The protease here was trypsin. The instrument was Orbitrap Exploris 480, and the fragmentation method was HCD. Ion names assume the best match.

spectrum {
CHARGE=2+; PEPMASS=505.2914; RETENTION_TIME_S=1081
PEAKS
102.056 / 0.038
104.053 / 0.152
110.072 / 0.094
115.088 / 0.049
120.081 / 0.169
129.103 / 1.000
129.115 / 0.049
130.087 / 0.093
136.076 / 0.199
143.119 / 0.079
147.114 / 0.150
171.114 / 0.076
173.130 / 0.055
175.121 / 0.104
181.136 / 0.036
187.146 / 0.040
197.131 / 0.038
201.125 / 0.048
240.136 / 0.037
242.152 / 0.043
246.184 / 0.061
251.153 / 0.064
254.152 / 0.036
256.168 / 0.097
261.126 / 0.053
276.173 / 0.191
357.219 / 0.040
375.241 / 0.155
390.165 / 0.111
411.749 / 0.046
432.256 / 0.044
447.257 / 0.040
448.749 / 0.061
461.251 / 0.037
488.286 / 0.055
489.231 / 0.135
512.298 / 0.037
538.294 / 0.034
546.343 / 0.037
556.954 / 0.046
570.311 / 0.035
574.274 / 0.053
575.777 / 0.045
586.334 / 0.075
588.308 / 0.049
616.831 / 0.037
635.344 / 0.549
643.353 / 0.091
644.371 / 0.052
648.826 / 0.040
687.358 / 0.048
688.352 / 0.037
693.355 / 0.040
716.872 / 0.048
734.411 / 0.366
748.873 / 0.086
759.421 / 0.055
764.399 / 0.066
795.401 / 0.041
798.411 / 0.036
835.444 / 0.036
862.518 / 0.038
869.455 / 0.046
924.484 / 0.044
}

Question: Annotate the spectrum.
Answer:
- y1 +K, 147.114
- y2 +V, 246.184
- y4 +YE, 538.294
- y6 +VP, 734.411
- y7 +K, 862.518
- b2 +FK, 276.173
- b3 +V, 375.241
- b5 +PY, 635.344
- b6 +E, 764.399
- y1-H2O, 129.103
- y1-NH3, 130.087
- y3-H2O, 357.219
- PYE internal, 390.165
- KVPY internal, 488.286
- imm. E, 102.056
- imm. F, 120.081
- imm. Y, 136.076

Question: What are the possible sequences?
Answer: FKVPYEVK
Conf.: 0.99

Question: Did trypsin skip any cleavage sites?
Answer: Missed sites: 1, after K2.